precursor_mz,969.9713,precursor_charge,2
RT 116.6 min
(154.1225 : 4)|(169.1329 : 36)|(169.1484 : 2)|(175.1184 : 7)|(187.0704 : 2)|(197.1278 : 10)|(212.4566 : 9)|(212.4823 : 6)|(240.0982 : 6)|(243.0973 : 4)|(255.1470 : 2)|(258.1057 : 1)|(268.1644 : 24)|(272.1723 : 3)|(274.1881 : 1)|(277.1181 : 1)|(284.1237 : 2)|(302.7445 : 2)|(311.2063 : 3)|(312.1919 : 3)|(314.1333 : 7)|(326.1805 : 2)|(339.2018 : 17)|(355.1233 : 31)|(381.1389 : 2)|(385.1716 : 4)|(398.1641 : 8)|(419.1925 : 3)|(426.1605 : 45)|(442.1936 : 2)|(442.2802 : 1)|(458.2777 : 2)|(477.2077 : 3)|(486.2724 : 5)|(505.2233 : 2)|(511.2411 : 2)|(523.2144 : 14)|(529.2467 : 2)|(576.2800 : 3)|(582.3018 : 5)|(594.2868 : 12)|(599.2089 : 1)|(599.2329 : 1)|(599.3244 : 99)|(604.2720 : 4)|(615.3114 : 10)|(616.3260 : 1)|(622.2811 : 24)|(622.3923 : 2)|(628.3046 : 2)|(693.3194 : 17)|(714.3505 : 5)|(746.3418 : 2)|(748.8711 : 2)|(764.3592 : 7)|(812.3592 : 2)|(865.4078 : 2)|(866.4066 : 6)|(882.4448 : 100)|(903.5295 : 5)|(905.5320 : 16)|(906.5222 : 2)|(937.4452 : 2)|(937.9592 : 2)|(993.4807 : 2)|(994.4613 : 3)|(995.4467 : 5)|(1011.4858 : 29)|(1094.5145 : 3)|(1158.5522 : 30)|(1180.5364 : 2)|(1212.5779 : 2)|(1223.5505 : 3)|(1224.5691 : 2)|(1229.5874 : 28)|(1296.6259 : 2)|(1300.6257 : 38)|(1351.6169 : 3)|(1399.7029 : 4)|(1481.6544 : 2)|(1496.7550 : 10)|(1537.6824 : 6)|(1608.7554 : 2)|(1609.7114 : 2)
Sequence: QQDAPVAAFEPADPNNVR, 99%
PTMs: none
Molecular formula: C83H127N25O29
Explained intensity: 80%
Backbone bonds with an ion: 11 of 17
Protein match: Dynein axonemal assembly factor 10 (dnaaf10, A8J3F6)
Protein positions: 148-165
Protein's organism: Chlamydomonas reinhardtii
Stretches of unproven order: Q1-A4, P11-A12, P14-N16
Annotation: 175.12 y1, 274.19 y2, 599.32 y5, 714.35 y6, 882.44 y8, 1011.49 y9, 1158.55 y10, 1229.59 y11, 1300.63 y12, 1399.70 y13, 1496.76 y14, 748.87 y14²⁺, 582.30 y5-NH3, 865.41 y8-NH3, 993.48 y9-H2O, 994.46 y9-NH3, 1212.58 y11-NH3, 240.10 b2-NH3, 355.12 b3-NH3, 426.16 b4-NH3, 523.21 b5-NH3, 622.28 b6-NH3, 693.32 b7-NH3, 764.36 b8-NH3, 169.13 PV-CO internal, 187.07 DA internal, 197.13 PV internal, 268.16 APV internal, 277.12 FE internal, 284.12 DAP internal, 339.20 APVA internal, 398.16 ADPN internal, 419.19 AAFE internal, 486.27 PVAAF internal, 615.31 PVAAFE internal

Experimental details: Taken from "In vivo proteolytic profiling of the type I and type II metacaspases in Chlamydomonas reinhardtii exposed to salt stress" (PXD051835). The origin of the sample is Chlamydomonas reinhardtii. The sample: material: cells; extract: N-terminal peptides enriched by strong cation exchange; mix: wild type (light label) and metacaspase mutant (heavy label). The protease here was trypsin. Fragmentation by HCD; spectra measured on Q Exactive HF.